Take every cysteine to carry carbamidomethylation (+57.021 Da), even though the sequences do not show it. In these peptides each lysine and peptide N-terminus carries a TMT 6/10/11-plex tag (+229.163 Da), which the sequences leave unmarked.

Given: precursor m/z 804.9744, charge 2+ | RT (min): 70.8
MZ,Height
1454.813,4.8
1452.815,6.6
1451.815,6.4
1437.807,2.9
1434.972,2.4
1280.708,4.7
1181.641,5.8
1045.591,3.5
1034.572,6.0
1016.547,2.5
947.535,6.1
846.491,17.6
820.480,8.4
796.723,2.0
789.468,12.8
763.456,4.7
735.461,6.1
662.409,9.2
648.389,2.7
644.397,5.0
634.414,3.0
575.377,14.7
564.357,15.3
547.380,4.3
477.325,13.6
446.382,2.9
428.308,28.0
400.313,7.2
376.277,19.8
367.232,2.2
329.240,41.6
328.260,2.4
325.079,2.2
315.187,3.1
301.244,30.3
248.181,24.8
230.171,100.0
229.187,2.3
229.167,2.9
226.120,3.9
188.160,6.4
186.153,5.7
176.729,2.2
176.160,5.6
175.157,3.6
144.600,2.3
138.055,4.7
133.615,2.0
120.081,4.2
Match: VVFSTGPQSTK (prob. 99%)
PTMs: only the fixed ones
Monoisotopic mass: 1607.9289 Da
Explained intensity: 78%
Bonds covered: 9 of 10
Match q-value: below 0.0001
From protein: Protein arginine N-methyltransferase 3 (Prmt3, Q922H1)
Residues: 464-474
Taxon: Mus musculus
Neutral mass: 1607.934 Da
What each peak is:
120.081 → imm. F
226.120 → int PQ
230.171 → whole tag
301.244 → a1
329.240 → b1
376.277 → y1
400.313 → a2
428.308 → b2
477.325 → y2
547.380 → a3
564.357 → y3
575.377 → b3
634.414 → a4
644.397 → b4-H2O
662.409 → b4
735.461 → a5
763.456 → b5
789.468 → y5
820.480 → b6
846.491 → y6
947.535 → y7
1034.572 → y8
1045.591 → b8
1181.641 → y9
1280.708 → y10

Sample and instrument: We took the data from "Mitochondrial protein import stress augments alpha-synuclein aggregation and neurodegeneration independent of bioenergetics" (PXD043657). The sample is from Mus musculus. Sample conditions: material: spinal cord, Triton X-100 insoluble fraction; extract: 0.5% Triton X-100 insoluble fraction. Digested with trypsin. Instrument used: Orbitrap Fusion Lumos.